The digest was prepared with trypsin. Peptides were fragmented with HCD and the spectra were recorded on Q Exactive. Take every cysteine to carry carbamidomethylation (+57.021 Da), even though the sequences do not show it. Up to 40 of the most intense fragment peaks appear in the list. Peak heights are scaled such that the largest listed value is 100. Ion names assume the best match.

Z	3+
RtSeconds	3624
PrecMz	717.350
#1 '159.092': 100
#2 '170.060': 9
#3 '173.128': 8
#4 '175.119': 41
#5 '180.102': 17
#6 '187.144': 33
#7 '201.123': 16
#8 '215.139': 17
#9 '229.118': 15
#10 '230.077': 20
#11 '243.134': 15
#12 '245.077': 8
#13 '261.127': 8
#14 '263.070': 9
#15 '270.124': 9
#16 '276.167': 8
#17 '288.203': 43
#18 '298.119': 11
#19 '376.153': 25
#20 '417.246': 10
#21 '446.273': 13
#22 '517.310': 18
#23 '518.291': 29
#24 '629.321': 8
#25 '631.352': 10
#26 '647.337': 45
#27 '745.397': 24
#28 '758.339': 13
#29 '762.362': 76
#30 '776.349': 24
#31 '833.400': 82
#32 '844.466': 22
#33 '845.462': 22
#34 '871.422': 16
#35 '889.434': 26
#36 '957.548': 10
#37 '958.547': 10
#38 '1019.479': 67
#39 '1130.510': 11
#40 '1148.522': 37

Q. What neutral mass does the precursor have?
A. M = (m/z − 1.00728) × 3 = 2149.028 Da.

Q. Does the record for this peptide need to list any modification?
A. Yes. To be listed: oxidation on M2.

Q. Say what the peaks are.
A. imm W (159.092), y1 (175.119), internal DL-CO (201.123), internal DL (229.118), internal LE (243.134), internal DE (245.077), b2 (261.127), internal M(+15.99)D (263.070), y2 (288.203), b3 (376.153), y3 (417.246), y4 (518.291), y5-H2O (629.321), y5 (647.337), b7-H2O (758.339), y6 (762.362), b7 (776.349), y7 (833.400), b8-H2O (871.422), b8 (889.434), y8 (1019.479), y9-H2O (1130.510), y9 (1148.522)

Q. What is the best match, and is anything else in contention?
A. LM(+15.99)DLETGLIEWADETEIR
Probability correct: 99%
Probable co-eluting peptide: TINDEFGAIDILVNNAGITR, 3+, precursor 716.04. Ions: b2 (215.139), y2 (276.167), y4 (446.273), y5 (517.310), y6 (631.352), y7 (745.397), y8 (844.466), y9 (957.548)